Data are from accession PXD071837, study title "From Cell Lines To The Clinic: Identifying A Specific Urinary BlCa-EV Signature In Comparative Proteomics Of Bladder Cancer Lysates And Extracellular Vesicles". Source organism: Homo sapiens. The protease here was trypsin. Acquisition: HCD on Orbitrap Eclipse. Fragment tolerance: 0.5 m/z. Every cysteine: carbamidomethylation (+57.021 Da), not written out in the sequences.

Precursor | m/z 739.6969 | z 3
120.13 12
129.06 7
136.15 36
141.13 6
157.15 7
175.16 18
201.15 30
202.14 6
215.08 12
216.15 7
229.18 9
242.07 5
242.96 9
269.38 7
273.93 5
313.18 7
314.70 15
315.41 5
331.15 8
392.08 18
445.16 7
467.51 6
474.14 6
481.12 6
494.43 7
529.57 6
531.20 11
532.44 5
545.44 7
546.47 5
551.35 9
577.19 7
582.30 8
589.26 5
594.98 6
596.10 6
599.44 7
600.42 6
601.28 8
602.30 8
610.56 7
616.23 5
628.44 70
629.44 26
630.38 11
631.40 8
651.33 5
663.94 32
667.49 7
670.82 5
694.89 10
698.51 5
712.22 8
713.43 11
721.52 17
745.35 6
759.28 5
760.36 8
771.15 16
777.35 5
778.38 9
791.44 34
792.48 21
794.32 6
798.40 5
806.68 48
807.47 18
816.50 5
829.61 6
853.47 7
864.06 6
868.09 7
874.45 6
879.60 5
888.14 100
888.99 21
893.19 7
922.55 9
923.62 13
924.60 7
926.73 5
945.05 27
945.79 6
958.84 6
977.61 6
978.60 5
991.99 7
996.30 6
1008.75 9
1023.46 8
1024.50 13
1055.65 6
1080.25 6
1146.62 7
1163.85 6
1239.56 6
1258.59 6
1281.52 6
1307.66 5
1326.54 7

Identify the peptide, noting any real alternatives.
NSIKVSCLGLEGNLQGDPCR
Confidence in the match: 90%

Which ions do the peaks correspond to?
157.15 is y1-H2O | 175.16 is y1 | 888.14 is y16++ | 1008.75 is y18++

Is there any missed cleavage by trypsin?
Yes: after K4 (1 in all).

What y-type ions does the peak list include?
y1, y16 and y18.

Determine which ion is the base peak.
The peak at m/z 888.14 belongs to y16++, i.e. the last 16 residues (VSCLGLEGNLQGDPCR), charge 2+.